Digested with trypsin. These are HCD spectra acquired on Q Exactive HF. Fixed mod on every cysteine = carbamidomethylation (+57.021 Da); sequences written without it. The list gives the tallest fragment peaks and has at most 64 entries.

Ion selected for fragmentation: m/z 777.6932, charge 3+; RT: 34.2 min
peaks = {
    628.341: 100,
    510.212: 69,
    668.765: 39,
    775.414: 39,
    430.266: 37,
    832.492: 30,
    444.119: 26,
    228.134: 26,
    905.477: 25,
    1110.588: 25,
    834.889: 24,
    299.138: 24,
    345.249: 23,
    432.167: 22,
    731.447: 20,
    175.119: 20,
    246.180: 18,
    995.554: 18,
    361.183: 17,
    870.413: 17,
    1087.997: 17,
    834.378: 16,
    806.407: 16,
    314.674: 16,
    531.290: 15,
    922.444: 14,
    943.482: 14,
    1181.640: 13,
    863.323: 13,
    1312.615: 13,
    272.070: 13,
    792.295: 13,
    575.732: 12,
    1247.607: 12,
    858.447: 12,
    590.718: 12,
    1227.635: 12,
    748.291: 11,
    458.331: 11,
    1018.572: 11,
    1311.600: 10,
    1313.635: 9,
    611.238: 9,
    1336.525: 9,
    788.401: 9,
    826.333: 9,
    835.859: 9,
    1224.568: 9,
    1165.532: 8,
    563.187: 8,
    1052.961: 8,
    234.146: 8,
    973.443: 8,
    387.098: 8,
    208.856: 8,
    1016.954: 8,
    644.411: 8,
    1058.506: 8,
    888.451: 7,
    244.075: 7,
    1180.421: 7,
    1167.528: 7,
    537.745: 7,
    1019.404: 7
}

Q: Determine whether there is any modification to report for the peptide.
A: No, nothing to report.

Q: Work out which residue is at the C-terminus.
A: K = lysine.

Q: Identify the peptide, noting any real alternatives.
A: GVAASHDHEDMADYTSWIVVK
Confidence: very high, 99%
Competing matches: none found

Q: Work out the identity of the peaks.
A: y2 at 246.180; y3 at 345.249; y4 at 458.331; y5 at 644.411; y6 at 731.447; y7 at 832.492; y8 at 995.554; y9 at 1110.588; y16^2+ at 973.443; y17^2+ at 1016.954; y19^2+ at 1087.997; b3 at 228.134; b10^2+ at 510.212; b11^2+ at 575.732; b13 at 1336.525; b13^2+ at 668.765
Likely interfering peptide: KDLYANTVLSGGSTM(ox)FPGIADR/3 at m/z 777.05, with y1 at 175.119; y3 at 361.183; y5 at 531.290; y6 at 628.341; y7 at 775.414; b7 at 806.407; b8 at 905.477; y8 at 922.444; y12 at 1224.568; y13 at 1311.600